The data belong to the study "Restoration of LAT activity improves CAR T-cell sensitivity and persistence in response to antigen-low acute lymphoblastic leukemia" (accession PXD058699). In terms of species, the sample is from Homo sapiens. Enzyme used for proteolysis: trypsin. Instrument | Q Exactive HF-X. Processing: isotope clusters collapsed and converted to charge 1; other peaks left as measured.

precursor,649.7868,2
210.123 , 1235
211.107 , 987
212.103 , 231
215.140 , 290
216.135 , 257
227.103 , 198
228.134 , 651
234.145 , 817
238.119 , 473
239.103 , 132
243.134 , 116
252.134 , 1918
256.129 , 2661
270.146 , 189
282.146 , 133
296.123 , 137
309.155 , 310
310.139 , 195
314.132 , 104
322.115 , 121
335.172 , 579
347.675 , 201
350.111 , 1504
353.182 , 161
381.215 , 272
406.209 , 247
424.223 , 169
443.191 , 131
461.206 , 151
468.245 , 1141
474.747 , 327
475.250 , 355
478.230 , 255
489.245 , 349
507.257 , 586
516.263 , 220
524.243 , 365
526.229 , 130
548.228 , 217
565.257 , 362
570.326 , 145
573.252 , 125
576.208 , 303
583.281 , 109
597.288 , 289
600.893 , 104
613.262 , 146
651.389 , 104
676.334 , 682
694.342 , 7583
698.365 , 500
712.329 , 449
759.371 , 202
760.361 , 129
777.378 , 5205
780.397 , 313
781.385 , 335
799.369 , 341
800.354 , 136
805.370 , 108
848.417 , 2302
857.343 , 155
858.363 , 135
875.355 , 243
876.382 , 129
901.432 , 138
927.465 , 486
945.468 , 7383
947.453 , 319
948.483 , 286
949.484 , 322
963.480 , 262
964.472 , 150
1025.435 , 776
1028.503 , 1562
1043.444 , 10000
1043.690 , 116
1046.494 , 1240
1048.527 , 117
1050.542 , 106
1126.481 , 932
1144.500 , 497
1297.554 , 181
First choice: GPTPAT(ph)PESFSK
ID confidence: 99%
Could also be: -
Modifications: phosphorylation on T6 | Error: -0.1 ppm | Intensity explained: 76% | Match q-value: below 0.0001 | Protein match: Centromere protein F (CENPF, P49454) | Precursor neutral mass: 1297.559 Da
Identified fragments: 234.145 -> y2 +SK | 381.215 -> y3 +F | 468.245 -> y4 +S | 597.288 -> y5 +E | 694.342 -> y6 +P | 347.675 -> y6^2 | 875.355 -> y7 +T(ph) | 1043.444 -> y9 +PA | 1144.500 -> y10 +T | 256.129 -> b3 +GPT | 353.182 -> b4 +P | 424.223 -> b5 +A | 216.135 -> y2-H2O | 676.334 -> y6-H2O | 777.378 -> y7-H3PO4 | 857.343 -> y7-H2O | 848.417 -> y8-H3PO4 | 945.468 -> y9-H3PO4 | 1025.435 -> y9-H2O | 1126.481 -> y10-H2O | 238.119 -> b3-H2O | 335.172 -> b4-H2O | 406.209 -> b5-H2O | 507.257 -> b6-H3PO4 | 228.134 -> a3 | 227.103 -> internal-PE | 252.134 -> internal-TPA-H2O | 270.146 -> internal-TPA | 296.123 -> internal-PES-H2O | 314.132 -> internal-PES | 350.111 -> internal-PAT(ph) | 461.206 -> internal-PESF | 576.208 -> internal-PAT(ph)PE